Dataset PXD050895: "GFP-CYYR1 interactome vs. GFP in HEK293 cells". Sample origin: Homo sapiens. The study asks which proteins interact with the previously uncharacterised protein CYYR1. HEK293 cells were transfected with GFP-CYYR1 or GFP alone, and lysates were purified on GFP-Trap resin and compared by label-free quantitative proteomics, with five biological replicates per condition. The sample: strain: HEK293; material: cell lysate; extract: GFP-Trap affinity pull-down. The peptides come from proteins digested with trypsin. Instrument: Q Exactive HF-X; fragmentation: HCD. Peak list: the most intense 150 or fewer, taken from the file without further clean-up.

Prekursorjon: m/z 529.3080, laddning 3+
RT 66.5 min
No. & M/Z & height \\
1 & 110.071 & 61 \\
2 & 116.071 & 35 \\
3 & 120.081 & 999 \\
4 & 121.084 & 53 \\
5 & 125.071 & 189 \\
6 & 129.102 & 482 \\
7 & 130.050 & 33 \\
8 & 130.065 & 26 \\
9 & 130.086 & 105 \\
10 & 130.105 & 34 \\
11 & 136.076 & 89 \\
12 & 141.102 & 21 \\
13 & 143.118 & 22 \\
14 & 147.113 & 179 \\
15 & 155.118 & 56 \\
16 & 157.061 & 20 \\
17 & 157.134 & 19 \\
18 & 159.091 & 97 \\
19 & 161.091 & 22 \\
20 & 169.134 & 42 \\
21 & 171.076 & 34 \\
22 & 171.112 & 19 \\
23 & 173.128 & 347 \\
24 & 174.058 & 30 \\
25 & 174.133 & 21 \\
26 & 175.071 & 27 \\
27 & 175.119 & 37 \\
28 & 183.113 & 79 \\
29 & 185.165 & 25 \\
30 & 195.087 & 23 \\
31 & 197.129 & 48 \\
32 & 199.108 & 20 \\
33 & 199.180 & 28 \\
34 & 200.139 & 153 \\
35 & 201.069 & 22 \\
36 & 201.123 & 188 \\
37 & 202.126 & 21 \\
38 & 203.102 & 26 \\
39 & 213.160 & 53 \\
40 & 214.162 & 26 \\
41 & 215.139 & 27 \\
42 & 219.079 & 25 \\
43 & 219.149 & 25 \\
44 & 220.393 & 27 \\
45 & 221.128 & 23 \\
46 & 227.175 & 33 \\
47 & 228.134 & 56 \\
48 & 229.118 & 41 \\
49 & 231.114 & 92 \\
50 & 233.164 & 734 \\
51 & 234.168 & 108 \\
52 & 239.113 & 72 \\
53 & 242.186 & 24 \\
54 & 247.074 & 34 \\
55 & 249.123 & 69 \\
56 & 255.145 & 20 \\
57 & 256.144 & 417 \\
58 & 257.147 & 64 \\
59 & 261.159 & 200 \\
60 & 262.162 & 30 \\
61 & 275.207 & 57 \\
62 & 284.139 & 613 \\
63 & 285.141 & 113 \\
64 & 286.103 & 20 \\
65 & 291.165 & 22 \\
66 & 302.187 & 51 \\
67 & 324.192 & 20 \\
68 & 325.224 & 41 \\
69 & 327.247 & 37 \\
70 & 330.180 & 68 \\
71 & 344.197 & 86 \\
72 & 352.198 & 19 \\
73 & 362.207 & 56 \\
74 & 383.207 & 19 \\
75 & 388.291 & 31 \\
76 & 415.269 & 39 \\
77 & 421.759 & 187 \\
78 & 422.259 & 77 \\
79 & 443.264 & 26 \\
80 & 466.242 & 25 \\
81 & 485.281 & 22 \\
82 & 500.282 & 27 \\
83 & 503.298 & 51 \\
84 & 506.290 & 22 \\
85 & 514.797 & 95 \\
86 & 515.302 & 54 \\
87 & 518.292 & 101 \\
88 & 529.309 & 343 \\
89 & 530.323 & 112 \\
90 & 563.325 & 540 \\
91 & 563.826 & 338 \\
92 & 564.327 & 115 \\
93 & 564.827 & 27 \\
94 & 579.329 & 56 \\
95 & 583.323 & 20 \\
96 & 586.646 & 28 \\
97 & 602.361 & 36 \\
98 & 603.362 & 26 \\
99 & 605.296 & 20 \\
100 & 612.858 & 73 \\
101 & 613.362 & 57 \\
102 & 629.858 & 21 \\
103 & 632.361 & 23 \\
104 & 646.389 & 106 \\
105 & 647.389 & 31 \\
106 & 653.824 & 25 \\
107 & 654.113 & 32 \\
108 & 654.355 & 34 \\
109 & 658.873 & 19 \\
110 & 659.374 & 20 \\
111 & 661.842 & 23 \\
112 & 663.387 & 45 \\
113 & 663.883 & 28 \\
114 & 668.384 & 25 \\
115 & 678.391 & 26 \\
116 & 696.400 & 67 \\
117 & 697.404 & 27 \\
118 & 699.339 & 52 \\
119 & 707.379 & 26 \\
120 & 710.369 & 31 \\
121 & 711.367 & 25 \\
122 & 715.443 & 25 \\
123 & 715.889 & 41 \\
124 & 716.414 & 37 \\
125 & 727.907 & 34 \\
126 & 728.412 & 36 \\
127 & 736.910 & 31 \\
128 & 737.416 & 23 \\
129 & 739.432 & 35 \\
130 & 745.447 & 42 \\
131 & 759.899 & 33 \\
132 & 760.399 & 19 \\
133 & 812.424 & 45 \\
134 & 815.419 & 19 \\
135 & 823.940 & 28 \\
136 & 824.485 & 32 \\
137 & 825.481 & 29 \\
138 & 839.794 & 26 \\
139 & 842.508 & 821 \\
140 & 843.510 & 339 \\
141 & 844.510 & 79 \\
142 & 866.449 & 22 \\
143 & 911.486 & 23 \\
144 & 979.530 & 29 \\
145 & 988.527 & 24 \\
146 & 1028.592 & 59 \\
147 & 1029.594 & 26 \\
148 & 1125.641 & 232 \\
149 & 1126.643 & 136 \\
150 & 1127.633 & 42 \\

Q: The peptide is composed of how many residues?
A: Residues: 14.

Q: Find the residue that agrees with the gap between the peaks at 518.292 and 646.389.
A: Delta = 128.097; match: lysine (K) (residue mass 128.095).

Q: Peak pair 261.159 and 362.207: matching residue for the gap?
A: A gap of 101.048 fits threonine (T), residue mass 101.048.

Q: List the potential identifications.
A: {"LFTVPWPVKGSNIK": "high, 99%"}

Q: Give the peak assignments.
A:
120.081 → immonium F
121.084 → immonium F M+1
129.102 → y1-H2O
130.086 → y1-NH3
147.113 → y1
159.091 → immonium W
169.134 → int. VP-CO
173.128 → int. TV-CO
174.133 → int. TV-CO M+1
183.113 → int. TV-H2O
197.129 → int. VP
201.123 → int. TV
202.126 → int. TV M+1
221.128 → int. FT-CO
231.114 → int. FT-H2O
233.164 → a2
234.168 → a2 M+1
242.186 → y2-H2O
249.123 → int. FT
256.144 → int. PW-CO
257.147 → int. PW-CO M+1
261.159 → b2
262.162 → b2 M+1
284.139 → int. PW
285.141 → int. PW M+1
325.224 → int. PVK
344.197 → b3-H2O
362.207 → b3
383.207 → int. VPW
421.759 → y8 2+
422.259 → y8 2+ M+1
443.264 → b4-H2O
500.282 → y5-H2O
514.797 → y9 2+
515.302 → y9 2+ M+1
518.292 → y5
529.309 → precursor 3+
563.325 → b10 2+
563.826 → b10 2+ M+1
564.327 → b10 2+ M+2
564.827 → b10 2+ M+3
583.323 → int. PVKGSN
612.858 → y11 2+
613.362 → y11 2+ M+1
646.389 → y6
647.389 → y6 M+1
663.387 → y12 2+
663.883 → y12 2+ M+1
727.907 → y13-H2O 2+
728.412 → y13-H2O 2+ M+1
736.910 → y13 2+
737.416 → y13 2+ M+1
842.508 → y8
843.510 → y8 M+1
844.510 → y8 M+2
1028.592 → y9
1029.594 → y9 M+1
1125.641 → b10
1126.643 → b10 M+1
Likely co-fragmented peptide: NLENDVNSLKDQLEDLKK (4+, m/z 529.53): b2 228.134, y2 275.207, y3 388.291, y5 632.361, y6 745.447, y8 988.527